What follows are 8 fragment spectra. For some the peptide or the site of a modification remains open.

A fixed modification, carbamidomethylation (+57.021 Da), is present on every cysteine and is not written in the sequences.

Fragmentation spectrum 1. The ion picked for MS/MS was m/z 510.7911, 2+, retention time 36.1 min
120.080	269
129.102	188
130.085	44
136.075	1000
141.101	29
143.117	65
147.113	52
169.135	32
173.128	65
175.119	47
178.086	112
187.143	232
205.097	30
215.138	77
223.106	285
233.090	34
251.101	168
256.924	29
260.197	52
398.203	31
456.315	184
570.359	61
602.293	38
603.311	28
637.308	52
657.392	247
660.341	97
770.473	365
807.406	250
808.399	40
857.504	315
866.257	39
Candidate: YSLSNPVLK, 0.99
PTMs: none | Chemical formula: C47H77N11O14 | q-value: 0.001 | Protein's organism: Caenorhabditis elegans | Order not fixed by the main ion series: P6-V7
Fragment annotation: 147.11 = y1, 260.20 = y2, 456.32 = y4, 570.36 = y5, 657.39 = y6, 770.47 = y7, 857.50 = y8, 251.10 = b2, 129.10 = y1-H2O, 130.09 = y1-NH3, 233.09 = b2-H2O, 223.11 = a2, 398.20 = internal SNPV, 136.08 = Y immonium

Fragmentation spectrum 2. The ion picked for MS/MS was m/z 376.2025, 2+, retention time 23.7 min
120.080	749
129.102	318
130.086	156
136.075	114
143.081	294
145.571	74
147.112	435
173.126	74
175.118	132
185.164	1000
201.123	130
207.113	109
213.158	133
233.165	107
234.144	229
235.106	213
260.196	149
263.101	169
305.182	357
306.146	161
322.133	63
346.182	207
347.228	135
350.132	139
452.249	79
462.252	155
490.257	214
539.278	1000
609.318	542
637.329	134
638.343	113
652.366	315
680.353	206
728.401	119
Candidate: AAFDSLK, 0.95
PTMs: none | Chemical formula: C34H54N8O11 | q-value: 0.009 | Protein's organism: Caenorhabditis elegans | Order not fixed by the main ion series: none
Fragment annotation: 147.11 = y1, 260.20 = y2, 347.23 = y3, 462.25 = y4, 609.32 = y5, 680.35 = y6, 143.08 = b2, 129.10 = y1-H2O, 130.09 = y1-NH3, 350.13 = internal FDS, 120.08 = F immonium

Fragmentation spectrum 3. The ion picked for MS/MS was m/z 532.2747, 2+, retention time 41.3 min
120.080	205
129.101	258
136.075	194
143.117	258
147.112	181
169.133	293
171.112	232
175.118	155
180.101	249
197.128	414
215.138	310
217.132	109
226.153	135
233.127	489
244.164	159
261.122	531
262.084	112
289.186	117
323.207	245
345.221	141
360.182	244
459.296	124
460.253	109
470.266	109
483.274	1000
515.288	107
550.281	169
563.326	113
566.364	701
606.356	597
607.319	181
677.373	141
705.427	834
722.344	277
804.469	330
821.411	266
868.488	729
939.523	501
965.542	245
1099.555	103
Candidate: EIVDFDGIR, 0.90
PTMs: none | Chemical formula: C47H74N12O16 | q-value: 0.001 | Protein's organism: Caenorhabditis elegans | Order not fixed by the main ion series: E1-I2, G7-I8
Fragment annotation: 175.12 = y1, 345.22 = y3, 460.25 = y4, 607.32 = y5, 722.34 = y6, 821.41 = y7, 215.14 = a2, 120.08 = F immonium

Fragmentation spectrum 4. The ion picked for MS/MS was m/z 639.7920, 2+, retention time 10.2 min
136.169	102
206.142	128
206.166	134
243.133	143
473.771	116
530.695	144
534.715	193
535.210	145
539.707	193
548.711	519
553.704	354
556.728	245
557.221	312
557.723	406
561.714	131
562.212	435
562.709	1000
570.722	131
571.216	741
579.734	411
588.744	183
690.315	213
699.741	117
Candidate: unknown

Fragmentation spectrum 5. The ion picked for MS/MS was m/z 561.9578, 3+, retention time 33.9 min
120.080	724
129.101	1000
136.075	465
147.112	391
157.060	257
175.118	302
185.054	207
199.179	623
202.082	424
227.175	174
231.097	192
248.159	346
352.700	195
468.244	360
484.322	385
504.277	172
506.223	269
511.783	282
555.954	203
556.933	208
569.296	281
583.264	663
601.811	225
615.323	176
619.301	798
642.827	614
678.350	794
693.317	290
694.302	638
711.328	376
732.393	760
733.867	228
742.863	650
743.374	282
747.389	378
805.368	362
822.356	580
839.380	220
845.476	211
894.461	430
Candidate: unidentified

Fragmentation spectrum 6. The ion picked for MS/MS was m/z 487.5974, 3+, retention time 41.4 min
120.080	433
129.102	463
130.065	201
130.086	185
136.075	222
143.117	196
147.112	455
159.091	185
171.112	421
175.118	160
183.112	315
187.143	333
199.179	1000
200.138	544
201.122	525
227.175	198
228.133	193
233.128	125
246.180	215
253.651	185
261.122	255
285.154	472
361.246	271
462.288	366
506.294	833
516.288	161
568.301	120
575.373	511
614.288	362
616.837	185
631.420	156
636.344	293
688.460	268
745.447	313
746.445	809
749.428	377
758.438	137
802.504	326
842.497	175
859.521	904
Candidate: EVPKDSWIPYVK, 0.95
PTMs: none | Chemical formula: C70H105N15O19 | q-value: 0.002 | Protein's organism: Caenorhabditis elegans | Order not fixed by the main ion series: E1-V2, K4-D5, S6-I8, P9-Y10
Fragment annotation: 147.11 = y1, 246.18 = y2, 506.29 = y4, 253.65 = y4^2, 568.30 = y9^2, 616.84 = y10^2, 285.15 = b5^2, 129.10 = y1-H2O, 130.09 = y1-NH3, 201.12 = a2, 614.29 = internal PKDSW, 136.08 = Y immonium, 159.09 = W immonium

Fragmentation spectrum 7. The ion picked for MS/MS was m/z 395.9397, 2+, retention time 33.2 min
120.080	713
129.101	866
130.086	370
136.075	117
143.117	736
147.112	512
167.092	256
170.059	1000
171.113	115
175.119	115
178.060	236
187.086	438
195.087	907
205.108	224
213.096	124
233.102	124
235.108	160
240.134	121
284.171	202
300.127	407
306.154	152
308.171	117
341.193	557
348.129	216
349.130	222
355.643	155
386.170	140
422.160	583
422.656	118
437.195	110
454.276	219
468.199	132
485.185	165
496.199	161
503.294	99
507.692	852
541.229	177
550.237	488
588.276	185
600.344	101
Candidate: not identified

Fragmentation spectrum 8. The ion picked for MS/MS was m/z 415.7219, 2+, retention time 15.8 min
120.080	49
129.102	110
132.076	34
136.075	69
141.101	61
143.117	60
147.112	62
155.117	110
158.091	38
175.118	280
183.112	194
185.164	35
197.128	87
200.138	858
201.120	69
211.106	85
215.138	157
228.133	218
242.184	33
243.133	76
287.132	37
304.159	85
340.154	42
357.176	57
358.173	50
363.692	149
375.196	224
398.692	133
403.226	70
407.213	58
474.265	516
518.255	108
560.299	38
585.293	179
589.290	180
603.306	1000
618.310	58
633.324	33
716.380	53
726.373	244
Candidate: NLEVAER, 0.95
PTMs: none | Chemical formula: C34H59N11O13 | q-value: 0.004 | Protein's organism: Caenorhabditis elegans | Order not fixed by the main ion series: N1-L2
Fragment annotation: 175.12 = y1, 304.16 = y2, 375.20 = y3, 474.27 = y4, 603.31 = y5, 228.13 = b2, 357.18 = b3, 158.09 = y1-NH3, 287.13 = y2-NH3, 358.17 = y3-NH3, 585.29 = y5-H2O, 211.11 = b2-NH3, 200.14 = a2, 215.14 = internal LE-CO, 243.13 = internal LE

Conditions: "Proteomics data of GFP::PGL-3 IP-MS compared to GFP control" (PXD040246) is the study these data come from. Sampled organism(s): Caenorhabditis elegans. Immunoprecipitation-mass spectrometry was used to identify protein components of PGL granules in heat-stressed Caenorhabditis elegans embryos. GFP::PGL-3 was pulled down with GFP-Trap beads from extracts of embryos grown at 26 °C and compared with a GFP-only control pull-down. Sample conditions: material: embryos; treatment: heat stress (26 °C); extract: GFP-Trap immunoprecipitation. Proteins were digested with trypsin. Note that the data were acquired on Orbitrap Exploris 480 with HCD fragmentation.